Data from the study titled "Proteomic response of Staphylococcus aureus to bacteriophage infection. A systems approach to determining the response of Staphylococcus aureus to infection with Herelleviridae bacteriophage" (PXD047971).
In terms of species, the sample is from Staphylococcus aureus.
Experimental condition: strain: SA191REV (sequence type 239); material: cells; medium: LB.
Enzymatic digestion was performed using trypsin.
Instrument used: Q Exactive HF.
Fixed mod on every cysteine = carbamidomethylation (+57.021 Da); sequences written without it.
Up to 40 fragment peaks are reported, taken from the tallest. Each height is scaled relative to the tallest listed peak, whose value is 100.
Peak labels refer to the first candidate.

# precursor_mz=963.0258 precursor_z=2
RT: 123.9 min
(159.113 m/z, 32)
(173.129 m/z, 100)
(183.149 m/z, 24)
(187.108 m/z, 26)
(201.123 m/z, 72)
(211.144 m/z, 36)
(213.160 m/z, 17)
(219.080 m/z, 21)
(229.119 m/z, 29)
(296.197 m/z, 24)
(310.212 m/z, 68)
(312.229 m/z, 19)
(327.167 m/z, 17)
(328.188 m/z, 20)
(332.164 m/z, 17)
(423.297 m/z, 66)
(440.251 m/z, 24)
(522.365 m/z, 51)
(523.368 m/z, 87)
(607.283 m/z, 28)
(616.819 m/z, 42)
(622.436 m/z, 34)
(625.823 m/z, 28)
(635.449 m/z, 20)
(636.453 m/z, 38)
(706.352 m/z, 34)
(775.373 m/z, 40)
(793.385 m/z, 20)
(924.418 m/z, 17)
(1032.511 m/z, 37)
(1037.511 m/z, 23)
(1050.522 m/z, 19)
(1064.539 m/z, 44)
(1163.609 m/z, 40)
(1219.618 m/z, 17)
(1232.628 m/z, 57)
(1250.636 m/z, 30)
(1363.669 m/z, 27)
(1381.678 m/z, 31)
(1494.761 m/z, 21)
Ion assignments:
b2 201.123
b11 1064.539
b12 1163.609
b13 1250.636
b13^2 625.823
b14 1381.678
b15 1494.761
y2-18 213.160
b4-18 327.167
b5-18 440.251
b13-18 1232.628
b13-18^2 616.819
b14-18 1363.669
a2 173.129
SML internal 332.164
PSHDGL internal 607.283
Top hit: TVGSLPSHDGLVSMLLSVL, high
Chemical formula: C85H145N21O27S
Calculated monoisotopic mass: 1924.0339 Da
Error: +1.6 ppm
Intensity explained: 43%
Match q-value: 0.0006
Measured neutral mass: 1924.037 Da
Order not shown by the fragments: T1-V2, G3-L11, L16-L19